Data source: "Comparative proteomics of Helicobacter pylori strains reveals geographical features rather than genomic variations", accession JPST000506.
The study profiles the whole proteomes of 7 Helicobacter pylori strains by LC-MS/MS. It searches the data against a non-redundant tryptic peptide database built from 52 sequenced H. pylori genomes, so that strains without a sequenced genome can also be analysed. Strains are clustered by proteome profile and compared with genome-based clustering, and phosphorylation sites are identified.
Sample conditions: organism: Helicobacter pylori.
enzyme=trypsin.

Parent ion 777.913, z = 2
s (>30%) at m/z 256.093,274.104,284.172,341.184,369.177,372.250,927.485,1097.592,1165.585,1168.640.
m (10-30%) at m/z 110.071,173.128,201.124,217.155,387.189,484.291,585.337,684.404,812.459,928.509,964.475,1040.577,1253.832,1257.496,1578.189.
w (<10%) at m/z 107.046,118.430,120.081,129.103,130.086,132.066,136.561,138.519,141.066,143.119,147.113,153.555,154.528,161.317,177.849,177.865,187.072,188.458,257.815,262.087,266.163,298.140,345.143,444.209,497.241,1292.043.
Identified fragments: 110.07 -> H immonium | 129.10 -> y1-H2O | 130.09 -> y1-NH3 | 147.11 -> y1 | 173.13 -> SL-CO internal | 187.07 -> b2 | 201.12 -> SL internal | 256.09 -> b3-H2O | 266.16 -> y2-H2O | 274.10 -> b3 | 284.17 -> y2 | 369.18 -> b4-H2O | 387.19 -> b4 | 444.21 -> DQVT internal | 484.29 -> y4 | 497.24 -> b6-H2O | 585.34 -> y5 | 684.40 -> y6 | 812.46 -> y7 | 927.49 -> y8 | 1040.58 -> y9 | 1097.59 -> y10 | 1168.64 -> y11
Potential peptides:
- ADSLAGIDQVTSLHK 99%
Mods: none
Monoisotopic mass: 1553.8049 Da
Share of listed intensity explained: 64%
Backbone bonds with an ion: 12 of 14
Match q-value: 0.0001
Protein: Chemotaxis protein CheV1 (cheV1, O24864)
Residues: 2-16
Protein's organism: Helicobacter pylori
Order not shown by the fragments: A1-D2, S12-L13